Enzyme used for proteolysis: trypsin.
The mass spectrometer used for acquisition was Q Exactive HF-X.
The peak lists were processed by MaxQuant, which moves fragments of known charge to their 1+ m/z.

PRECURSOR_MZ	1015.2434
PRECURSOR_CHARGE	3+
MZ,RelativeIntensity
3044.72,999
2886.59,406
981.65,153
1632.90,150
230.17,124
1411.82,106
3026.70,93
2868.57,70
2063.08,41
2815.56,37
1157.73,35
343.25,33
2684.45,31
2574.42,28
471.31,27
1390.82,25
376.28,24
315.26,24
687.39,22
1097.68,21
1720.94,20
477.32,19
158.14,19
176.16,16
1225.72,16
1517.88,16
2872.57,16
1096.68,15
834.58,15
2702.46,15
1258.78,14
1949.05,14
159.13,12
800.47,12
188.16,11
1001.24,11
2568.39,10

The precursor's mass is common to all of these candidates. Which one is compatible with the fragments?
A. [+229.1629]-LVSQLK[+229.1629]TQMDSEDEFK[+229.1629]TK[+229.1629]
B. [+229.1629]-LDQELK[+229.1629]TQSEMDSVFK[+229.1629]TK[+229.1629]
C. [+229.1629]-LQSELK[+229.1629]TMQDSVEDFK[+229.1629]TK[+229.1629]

Selected: C, [+229.1629]-LQSELK[+229.1629]TMQDSVEDFK[+229.1629]TK[+229.1629]. Ion matches (b and y): 7 for A, 6 for B and 16 for C.

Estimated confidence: high
Interpreted peaks:
230.17 whole tag
315.26 a_1
343.25 b_1
376.28 y_1
471.31 b_2
477.32 y_2
687.39 b_4
800.47 b_5
834.58 y_3
981.65 y_4
1096.68 y_5
1157.73 b_6
1225.72 y_6
1258.78 b_7
1411.82 y_8
1517.88 b_9
1632.90 b_10
2063.08 b_14
2684.45 y_17-17